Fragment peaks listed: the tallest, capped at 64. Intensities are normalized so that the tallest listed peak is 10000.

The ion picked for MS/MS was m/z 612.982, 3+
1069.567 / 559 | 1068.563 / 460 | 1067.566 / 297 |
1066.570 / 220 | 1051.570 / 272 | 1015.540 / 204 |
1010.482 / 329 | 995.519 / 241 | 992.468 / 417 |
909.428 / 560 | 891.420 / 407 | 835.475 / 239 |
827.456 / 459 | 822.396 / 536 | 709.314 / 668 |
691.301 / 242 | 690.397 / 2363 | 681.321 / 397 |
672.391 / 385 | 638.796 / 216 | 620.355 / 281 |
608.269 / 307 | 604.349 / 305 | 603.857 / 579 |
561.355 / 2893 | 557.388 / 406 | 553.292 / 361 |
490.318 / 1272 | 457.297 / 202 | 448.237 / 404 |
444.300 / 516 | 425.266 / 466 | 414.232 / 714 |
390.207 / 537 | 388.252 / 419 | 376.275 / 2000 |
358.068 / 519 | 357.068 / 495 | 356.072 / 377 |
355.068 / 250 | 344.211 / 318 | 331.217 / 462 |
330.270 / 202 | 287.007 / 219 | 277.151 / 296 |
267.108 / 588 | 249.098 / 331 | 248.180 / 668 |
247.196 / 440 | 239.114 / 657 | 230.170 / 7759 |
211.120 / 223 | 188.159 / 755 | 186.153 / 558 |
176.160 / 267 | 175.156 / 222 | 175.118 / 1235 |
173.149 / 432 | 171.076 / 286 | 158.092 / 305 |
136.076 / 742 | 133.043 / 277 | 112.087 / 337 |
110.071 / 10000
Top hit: (tmt)-W(diox)C(cam)TISTHEANK(tmt)
Certainty: 90%
Modified residues: a TMT 6/10/11-plex tag on the N-terminus, dioxidation on W1, carbamidomethylation on C2 and a TMT 6/10/11-plex tag on K11
Explained intensity: 69%
Bond coverage: 10 of 10
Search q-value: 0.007
Protein's organism: Bos taurus
Observed mass: 1835.924 Da
Residues whose order the peaks leave open: none
Fragment matches: imm(H) (110.071) | imm(C(cam)) (133.043) | int TH-CO (211.120) | tag ion (230.170) | int TH (239.114) | int HE-H2O (249.098) | int HE (267.108) | y1 (376.275) | y5^2+ (414.232) | b1 (448.237) | y2 (490.318) | y3 (561.355) | b2 (608.269) | b8^2+ (638.796) | y4-H2O (672.391) | a3 (681.321) | y4 (690.397) | b3-H2O (691.301) | b3 (709.314) | b4 (822.396) | y5 (827.456) | b5-H2O (891.420) | b5 (909.428) | b6-H2O (992.468) | b6 (1010.482) | y7 (1015.540)

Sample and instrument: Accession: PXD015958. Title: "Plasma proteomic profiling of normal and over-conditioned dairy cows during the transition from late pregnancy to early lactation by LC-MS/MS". Organism: Bos taurus. The sample: strain: Holstein; material: blood plasma. Enzyme: trypsin. The instrument in this experiment was Q Exactive Plus.